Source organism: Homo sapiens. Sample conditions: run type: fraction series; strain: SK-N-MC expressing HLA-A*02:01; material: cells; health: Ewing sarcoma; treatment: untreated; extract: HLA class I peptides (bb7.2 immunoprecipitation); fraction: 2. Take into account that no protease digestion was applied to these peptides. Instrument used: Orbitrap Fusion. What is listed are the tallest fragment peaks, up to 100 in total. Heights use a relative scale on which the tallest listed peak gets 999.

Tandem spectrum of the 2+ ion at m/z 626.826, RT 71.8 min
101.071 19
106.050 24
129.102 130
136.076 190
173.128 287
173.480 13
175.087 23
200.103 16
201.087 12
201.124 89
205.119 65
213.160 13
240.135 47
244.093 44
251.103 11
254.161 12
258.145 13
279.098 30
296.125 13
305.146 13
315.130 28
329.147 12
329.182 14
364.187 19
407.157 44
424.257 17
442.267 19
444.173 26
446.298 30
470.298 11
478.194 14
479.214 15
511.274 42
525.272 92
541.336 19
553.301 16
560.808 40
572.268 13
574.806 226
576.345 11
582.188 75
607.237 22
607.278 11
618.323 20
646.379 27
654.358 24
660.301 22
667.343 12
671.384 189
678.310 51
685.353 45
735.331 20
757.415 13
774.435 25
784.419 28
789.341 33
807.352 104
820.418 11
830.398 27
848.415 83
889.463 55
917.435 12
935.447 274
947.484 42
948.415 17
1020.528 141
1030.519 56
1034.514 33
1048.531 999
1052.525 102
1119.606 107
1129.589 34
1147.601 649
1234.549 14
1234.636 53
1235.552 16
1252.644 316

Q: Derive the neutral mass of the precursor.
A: It is 1251.637 Da, since (m/z − 1.00728) × 2 gives that value.

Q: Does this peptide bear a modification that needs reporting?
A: No.

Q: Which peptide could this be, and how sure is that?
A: SLYDQAEKLVS (confident, 99%)

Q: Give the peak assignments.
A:
- 106.050: y1 +S
- 205.119: y2 +V
- 446.298: y4 +KL
- 646.379: y6 +AE
- 774.435: y7 +Q
- 889.463: y8 +D
- 1052.525: y9 +Y
- 201.124: b2 +SL
- 364.187: b3 +Y
- 479.214: b4 +D
- 607.278: b5 +Q
- 678.310: b6 +A
- 807.352: b7 +E
- 935.447: b8 +K
- 1048.531: b9 +L
- 1147.601: b10 +V
- 757.415: y7-NH3
- 1034.514: y9-H2O
- 660.301: b6-H2O
- 789.341: b7-H2O
- 917.435: b8-H2O
- 1030.519: b9-H2O
- 1129.589: b10-H2O
- 173.128: a2
- 1119.606: a10
- 1252.644: precursor
- 200.103: QA internal
- 201.087: AE internal
- 213.160: LV internal
- 240.135: EK-H2O internal
- 244.093: DQ internal
- 251.103: YD-CO internal
- 258.145: EK internal
- 279.098: YD internal
- 315.130: DQA internal
- 329.147: QAE internal
- 329.182: AEK internal
- 407.157: YDQ internal
- 442.267: AEKL internal
- 444.173: DQAE internal
- 470.298: EKLV internal
- 478.194: YDQA internal
- 101.071: Q immonium
- 136.076: Y immonium

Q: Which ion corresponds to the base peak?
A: The ion observed at m/z 1048.531 is b9. It represents the first 9 residues (SLYDQAEKL), charge 1+.

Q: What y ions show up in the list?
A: y1, y2, y4, y6, y7, y8 and y9.

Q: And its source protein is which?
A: 26S proteasome non-ATPase regulatory subunit 3 (PSMD3, O43242), residues 262 to 272.